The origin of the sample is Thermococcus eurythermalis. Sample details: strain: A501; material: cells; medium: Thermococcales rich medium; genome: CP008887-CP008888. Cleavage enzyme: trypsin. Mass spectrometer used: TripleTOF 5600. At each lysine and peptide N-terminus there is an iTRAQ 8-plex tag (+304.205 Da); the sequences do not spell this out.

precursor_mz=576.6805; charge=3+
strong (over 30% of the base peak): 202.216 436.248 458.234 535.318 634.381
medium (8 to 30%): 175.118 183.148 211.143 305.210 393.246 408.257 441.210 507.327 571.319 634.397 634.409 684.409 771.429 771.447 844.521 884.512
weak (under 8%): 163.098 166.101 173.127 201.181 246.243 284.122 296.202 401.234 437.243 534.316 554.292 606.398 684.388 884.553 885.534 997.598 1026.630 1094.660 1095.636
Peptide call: MVVPLLSLLPGER (confidence 99%)
Elemental formula: C72[13C]7H138N19[15N]O20S
Calculated monoisotopic mass: 1727.0322 Da
Precursor mass error: -7.3 ppm
Intensity explained: 63%
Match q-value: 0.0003
From protein: Fe2+ transport protein (TEU_08885, A0A097QVD3)
Observed mass: 1727.020 Da
Explained peaks:
175.12 → y1
183.15 → PL-CO internal
211.14 → PL internal
284.12 → PGE internal
305.21 → whole tag
408.26 → a1
436.25 → b1
441.21 → y4-NH3
458.23 → y4
507.33 → a2
535.32 → b2
554.29 → y5-NH3
571.32 → y5
606.40 → a3
634.40 → b3
684.41 → y6
771.43 → y7
844.52 → b5
884.51 → y8
997.60 → y9
1026.63 → b7-H2O
1094.66 → y10